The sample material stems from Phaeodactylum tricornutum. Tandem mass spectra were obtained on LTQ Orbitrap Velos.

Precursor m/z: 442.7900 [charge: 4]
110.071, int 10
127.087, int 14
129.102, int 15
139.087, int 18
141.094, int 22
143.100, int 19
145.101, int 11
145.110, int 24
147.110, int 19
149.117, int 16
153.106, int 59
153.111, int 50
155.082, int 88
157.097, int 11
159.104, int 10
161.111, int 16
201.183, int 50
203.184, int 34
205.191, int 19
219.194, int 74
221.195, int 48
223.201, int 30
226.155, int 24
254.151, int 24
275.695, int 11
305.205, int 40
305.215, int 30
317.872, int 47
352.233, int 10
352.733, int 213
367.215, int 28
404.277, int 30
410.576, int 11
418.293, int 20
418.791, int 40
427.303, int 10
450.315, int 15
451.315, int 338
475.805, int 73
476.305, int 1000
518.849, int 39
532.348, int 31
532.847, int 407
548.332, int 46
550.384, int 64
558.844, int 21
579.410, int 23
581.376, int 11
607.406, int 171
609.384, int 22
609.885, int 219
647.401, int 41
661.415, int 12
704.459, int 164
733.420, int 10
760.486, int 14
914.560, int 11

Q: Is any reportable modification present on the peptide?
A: Yes, the peptide has an iTRAQ 8-plex tag on the N-terminus, an iTRAQ 8-plex tag on K2 and an iTRAQ 8-plex tag on K8.

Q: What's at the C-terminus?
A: K = lysine.

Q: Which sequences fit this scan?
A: (itraq8)-VK(itraq8)DLPGVK(itraq8)
Posterior probability: 0.99

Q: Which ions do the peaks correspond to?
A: 127.087 = internal PG-CO, 129.102 = internal GV-CO, 155.082 = internal PG, 157.097 = internal GV, 254.151 = internal PGV, 275.695 = y2++, 305.215 = tag ion, 352.733 = y4++, 404.277 = b1, 418.791 = b2++, 451.315 = y1, 476.305 = b3++, 532.847 = b4++, 548.332 = internal K(itraq8)D, 550.384 = y2, 581.376 = b5++, 607.406 = y3, 609.885 = b6++, 661.415 = internal K(itraq8)DL, 704.459 = y4, 914.560 = y6-H2O

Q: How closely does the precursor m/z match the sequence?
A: Expected m/z 442.7919; deviation -4.4 ppm.

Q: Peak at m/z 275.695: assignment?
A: The signal at m/z 275.695 is annotated y2++: the last 2 residues (VK), charge 2+.

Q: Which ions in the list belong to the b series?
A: b1, b2, b3, b4, b5 and b6.

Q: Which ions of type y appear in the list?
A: y1, y2, y3 and y4.